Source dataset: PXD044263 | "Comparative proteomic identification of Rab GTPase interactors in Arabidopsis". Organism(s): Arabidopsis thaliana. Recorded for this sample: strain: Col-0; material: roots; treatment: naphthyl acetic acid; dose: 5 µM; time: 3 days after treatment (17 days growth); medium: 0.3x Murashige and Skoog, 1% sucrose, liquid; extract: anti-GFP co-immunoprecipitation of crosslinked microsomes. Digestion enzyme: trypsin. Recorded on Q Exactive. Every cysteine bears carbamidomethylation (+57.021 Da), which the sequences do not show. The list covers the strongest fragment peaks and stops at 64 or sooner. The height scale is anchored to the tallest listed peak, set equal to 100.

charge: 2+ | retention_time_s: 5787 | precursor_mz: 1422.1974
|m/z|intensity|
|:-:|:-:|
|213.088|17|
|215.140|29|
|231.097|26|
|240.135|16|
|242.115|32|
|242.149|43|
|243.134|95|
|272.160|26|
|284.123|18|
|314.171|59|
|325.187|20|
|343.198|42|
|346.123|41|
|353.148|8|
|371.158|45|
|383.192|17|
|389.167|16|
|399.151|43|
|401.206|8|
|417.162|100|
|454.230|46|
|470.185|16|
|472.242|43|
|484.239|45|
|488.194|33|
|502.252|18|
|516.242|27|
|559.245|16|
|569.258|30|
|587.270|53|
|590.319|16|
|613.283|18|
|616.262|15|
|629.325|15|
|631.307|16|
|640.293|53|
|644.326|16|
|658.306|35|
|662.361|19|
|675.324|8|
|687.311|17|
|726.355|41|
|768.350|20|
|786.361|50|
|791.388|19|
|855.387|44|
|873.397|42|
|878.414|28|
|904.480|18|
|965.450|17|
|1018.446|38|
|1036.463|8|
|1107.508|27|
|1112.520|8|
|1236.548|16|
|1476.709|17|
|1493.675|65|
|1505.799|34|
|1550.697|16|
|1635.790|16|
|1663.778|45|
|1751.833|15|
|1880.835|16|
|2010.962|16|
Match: AVATEDAQSYAEKEGLSFIETSALEAL (almost certain, 99%)
Chemical formula: C124H195N29O47
Mass error: +1.5 ppm
Matched intensity: 66%
Backbone bonds with an ion: 14 of 26
Observed mass: 2842.380 Da
Order not fixed by the main ion series: A1-A3, K13-E14, S17-I19, E20-L27
Annotation: int(TE-H2O) = 213.088 | int(IE-CO) = 215.140 | int(TE) = 231.097 | b3 = 242.149 | int(IE) = 243.134 | int(VAT) = 272.160 | y3-H2O = 314.171 | b4-H2O = 325.187 | b4 = 343.198 | int(TED) = 346.123 | int(ETSA) = 389.167 | int(VATE) = 401.206 | int(ATED) = 417.162 | b5-H2O = 454.230 | b5 = 472.242 | b6-H2O = 569.258 | b6 = 587.270 | b7-H2O = 640.293 | b7 = 658.306 | b8-H2O = 768.350 | b8 = 786.361 | b9-H2O = 855.387 | b9 = 873.397 | y17^2 = 904.480 | b10-H2O = 1018.446 | b10 = 1036.463 | b11 = 1107.508 | b21-NH3^2 = 1112.520 | b12 = 1236.548 | b14 = 1493.675 | b15 = 1550.697 | a16 = 1635.790 | b16 = 1663.778 | b18-NH3 = 1880.835 | b19 = 2010.962